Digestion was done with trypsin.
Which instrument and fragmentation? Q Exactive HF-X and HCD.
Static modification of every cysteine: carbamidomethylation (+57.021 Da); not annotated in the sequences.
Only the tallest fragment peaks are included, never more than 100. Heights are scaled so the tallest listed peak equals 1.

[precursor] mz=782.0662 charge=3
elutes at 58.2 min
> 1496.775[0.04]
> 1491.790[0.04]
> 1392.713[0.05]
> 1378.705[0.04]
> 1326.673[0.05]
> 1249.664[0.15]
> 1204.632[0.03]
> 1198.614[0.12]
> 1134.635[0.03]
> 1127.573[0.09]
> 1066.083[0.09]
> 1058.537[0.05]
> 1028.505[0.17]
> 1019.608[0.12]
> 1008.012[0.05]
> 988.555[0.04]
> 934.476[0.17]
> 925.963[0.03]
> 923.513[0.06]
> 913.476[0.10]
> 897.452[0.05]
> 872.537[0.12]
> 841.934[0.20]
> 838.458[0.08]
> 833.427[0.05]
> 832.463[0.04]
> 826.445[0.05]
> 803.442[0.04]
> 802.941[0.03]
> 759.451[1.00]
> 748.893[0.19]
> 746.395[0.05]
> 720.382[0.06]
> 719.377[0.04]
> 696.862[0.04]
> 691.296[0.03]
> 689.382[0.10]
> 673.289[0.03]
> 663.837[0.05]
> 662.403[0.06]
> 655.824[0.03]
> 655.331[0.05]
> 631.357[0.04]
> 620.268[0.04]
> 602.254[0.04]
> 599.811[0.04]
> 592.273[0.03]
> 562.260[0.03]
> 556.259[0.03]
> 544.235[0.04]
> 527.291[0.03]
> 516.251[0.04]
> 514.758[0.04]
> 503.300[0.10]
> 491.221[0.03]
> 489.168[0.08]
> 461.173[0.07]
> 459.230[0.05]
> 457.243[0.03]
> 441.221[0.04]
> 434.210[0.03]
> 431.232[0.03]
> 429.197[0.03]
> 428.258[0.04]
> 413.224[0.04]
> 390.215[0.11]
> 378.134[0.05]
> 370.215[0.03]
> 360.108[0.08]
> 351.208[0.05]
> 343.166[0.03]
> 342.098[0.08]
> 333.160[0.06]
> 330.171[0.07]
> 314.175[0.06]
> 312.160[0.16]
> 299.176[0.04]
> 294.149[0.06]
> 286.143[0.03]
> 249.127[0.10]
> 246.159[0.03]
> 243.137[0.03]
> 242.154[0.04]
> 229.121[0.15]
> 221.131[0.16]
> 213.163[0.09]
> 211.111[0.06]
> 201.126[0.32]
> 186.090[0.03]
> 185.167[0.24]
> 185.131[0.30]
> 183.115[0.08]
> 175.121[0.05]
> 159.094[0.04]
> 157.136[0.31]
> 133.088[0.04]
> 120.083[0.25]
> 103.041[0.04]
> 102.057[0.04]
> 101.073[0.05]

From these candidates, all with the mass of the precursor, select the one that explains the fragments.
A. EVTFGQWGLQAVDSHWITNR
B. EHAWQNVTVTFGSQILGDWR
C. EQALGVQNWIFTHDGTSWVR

Answer: A (EVTFGQWGLQAVDSHWITNR). Per candidate, the matched b and y ions number 23 for A, 2 for B and 1 for C.

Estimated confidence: 99%
Ion assignments: y1 = 175.12 | y3 = 390.22 | y4 = 503.30 | y5 = 689.38 | y6 = 826.45 | y7 = 913.48 | y7++ = 457.24 | y8 = 1028.51 | y8++ = 514.76 | y9 = 1127.57 | y10 = 1198.61 | y10++ = 599.81 | y11 = 1326.67 | y11++ = 663.84 | y12++ = 720.38 | y13 = 1496.78 | y13++ = 748.89 | y14++ = 841.93 | y16++ = 934.48 | y17++ = 1008.01 | y18++ = 1058.54 | b2 = 229.12 | b3 = 330.17 | y11-NH3++ = 655.33 | y14-NH3++ = 833.43 | y15-NH3++ = 897.45 | y16-NH3++ = 925.96 | b2-H2O = 211.11 | b3-H2O = 312.16 | b4-H2O = 459.23 | b5-H2O = 516.25 | a1 = 102.06 | a2 = 201.13 | int. AVD = 286.14 | int. GLQ = 299.18 | int. FGQ = 333.16 | int. GLQA = 370.22 | int. GQWG = 429.20 | int. TFGQ = 434.21 | Imm-Q = 101.07 | Imm-F = 120.08 | Imm-W = 159.09